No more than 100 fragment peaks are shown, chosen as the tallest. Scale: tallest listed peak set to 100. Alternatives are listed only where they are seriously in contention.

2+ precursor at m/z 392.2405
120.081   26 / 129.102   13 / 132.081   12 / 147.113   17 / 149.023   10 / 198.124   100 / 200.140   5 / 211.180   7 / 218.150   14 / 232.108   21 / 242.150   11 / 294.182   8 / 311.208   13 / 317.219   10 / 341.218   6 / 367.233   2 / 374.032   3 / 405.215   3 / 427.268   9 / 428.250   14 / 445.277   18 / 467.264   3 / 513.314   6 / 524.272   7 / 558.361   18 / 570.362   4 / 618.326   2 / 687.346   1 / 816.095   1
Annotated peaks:
  129.102 y1-H2O+
  147.113 y1+
  198.124 a2+
  200.140 y2-H2O+
  218.150 y2+
  242.150 int. LQ
  311.208 a3+
  317.219 y3+
  341.218 int. LQV
  427.268 y4-H2O+
  428.250 y4-NH3+
  445.277 y4+
  467.264 b4+
  558.361 y5+
Peptide call: QPLQVAK
Confidence: secure, 99%
Modifications: none
Molecular formula: C35H62N10O10
Calculated mass: 782.4650 Da
Precursor error: +1.8 ppm
Bond coverage: 5 of 6
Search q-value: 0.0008
From protein: Synaptopodin-2 (SYNPO2, Q9UMS6)
Position in protein: 29-35
Species: Homo sapiens
Observed mass: 782.466 Da
Stretches of unproven order: Q1-P2

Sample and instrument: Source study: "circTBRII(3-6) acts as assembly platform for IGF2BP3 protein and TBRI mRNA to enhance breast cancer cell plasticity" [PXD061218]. The origin of the sample is Homo sapiens. Experimental condition: strain: MDA-MB-231; material: cell lysate; extract: RNA pull-down with biotinylated antisense probe, on-bead tryptic digest. Proteins were proteolysed with trypsin. The fragmentation method was HCD, and the measurements were made on Orbitrap Exploris 480.